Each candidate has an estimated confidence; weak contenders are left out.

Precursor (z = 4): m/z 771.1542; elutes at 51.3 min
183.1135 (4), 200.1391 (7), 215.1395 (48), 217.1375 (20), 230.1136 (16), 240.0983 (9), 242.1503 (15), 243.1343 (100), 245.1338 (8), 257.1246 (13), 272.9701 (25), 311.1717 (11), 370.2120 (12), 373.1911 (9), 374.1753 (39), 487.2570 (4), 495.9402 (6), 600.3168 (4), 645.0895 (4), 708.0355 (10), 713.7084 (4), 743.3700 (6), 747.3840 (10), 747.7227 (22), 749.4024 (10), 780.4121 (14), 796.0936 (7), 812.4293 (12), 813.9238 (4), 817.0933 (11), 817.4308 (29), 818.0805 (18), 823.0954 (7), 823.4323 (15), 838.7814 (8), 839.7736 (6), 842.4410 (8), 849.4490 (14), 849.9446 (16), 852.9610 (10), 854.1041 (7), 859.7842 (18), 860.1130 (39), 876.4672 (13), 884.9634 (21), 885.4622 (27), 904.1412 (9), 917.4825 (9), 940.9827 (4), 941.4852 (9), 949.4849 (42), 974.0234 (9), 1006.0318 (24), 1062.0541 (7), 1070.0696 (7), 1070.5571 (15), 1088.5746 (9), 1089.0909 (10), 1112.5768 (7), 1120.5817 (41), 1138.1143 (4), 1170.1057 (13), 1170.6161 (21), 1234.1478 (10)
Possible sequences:
1. LEMLQQVTQLEAAEHLQSRPPQM[+15.9949]LFK	99%
Elemental formula: C135H221N37O41S2; Matched intensity: 70%; Bonds covered: 14 of 25; Source protein: Testis-specific protein TEX28 (TEX28, O15482); Residues: 305-330; Species: Homo sapiens; Neutral mass: 3080.588 Da
Fragment assignments:
183.1135 4 ?
200.1391 7 ?
215.1395 48 a2
217.1375 20 ML-CO internal
230.1136 16 TQ internal
240.0983 9 ?
242.1503 15 LQ internal
243.1343 100 b2
245.1338 8 ML internal
257.1246 13 QQ internal
272.9701 25 ?
311.1717 11 ?
370.2120 12 LQQ internal
373.1911 9 MLQ internal
374.1753 39 b3
487.2570 4 b4
495.9402 6 ?
600.3168 4 ?
645.0895 4 ?
708.0355 10 ?
713.7084 4 y18^3
743.3700 6 b6
747.3840 10 y19^3
747.7227 22 y19^3+i
749.4024 10 y12^2
780.4121 14 y20^3
796.0936 7 ?
812.4293 12 ?
813.9238 4 y13^2
817.0933 11 ?
817.4308 29 ?
818.0805 18 ?
823.0954 7 y21^3
823.4323 15 y21^3+i
838.7814 8 ?
839.7736 6 ?
842.4410 8 b7
849.4490 14 y14^2
849.9446 16 y14^2+i
852.9610 10 y15-CH4SO^2
854.1041 7 ?
859.7842 18 ?
860.1130 39 ?
876.4672 13 y7
884.9634 21 y15^2
885.4622 27 y15^2+i
904.1412 9 ?
917.4825 9 y16-CH4SO^2
940.9827 4 y16-NH3^2
941.4852 9 ?
949.4849 42 y16^2
974.0234 9 y17-CH4SO^2
1006.0318 24 y17^2
1062.0541 7 ?
1070.0696 7 y18^2
1070.5571 15 ?
1088.5746 9 y19-CH4SO^2
1089.0909 10 ?
1112.5768 7 ?
1120.5817 41 y19^2
1138.1143 4 y20-CH4SO^2
1170.1057 13 y20^2
1170.6161 21 y20^2+i
1234.1478 10 y21^2

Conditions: Organism: Homo sapiens. The digest was prepared with trypsin. The experiment used HCD for fragmentation.